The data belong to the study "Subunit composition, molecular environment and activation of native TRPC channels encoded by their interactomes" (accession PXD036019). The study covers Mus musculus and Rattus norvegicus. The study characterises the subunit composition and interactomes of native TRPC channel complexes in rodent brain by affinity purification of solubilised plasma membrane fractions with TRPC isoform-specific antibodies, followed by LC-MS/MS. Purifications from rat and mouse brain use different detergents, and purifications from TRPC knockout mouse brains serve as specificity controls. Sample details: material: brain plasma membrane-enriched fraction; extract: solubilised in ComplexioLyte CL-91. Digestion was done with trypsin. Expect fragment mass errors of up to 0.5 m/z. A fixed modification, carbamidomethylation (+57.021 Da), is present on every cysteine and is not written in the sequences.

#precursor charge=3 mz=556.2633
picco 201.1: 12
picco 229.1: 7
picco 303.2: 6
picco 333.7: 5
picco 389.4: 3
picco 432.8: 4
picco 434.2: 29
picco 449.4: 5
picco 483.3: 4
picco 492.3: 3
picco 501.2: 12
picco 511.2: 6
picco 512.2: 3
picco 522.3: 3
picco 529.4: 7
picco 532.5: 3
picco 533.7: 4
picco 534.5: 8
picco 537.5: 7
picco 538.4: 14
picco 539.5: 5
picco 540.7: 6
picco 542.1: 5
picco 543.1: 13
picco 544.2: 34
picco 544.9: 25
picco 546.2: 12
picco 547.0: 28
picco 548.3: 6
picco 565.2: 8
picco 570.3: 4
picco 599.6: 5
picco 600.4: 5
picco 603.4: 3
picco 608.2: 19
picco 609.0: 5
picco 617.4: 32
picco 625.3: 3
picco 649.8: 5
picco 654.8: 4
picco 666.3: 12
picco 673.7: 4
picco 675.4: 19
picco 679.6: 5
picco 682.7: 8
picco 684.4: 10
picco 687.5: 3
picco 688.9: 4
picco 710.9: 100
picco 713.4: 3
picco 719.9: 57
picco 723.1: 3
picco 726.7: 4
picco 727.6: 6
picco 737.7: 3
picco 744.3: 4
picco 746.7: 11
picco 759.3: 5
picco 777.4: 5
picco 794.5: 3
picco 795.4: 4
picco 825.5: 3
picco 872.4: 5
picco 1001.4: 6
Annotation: 303.2 (y2); 434.2 (y3); 565.2 (y4); 666.3 (y5); 795.4 (y6); 684.4 (y11++); 719.9 (y12++); 229.1 (b2); 759.3 (b7); 872.4 (b8); 1001.4 (b9); 501.2 (b9++); 617.4 (b11++); 682.7 (b12++); 746.7 (b13++); 675.4 (y11-H2O++); 710.9 (y12-H2O++); 608.2 (b11-H2O++); 201.1 (a2)
Peptide candidates:
1) DLADKESLETMMQR (high)
Modified residues: none
Molecular formula: C67H115N19O26S2
Monoisotopic mass: 1665.7702 Da
Precursor error: -1.3 ppm
Backbone bonds with an ion: 9 of 13
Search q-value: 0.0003
From protein: Citron rho-interacting kinase (Cit, E9PSL7)
Protein's organism: Rattus norvegicus
Neutral mass: 1665.768 Da
Residues whose order the peaks leave open: D1-L2, D4-S7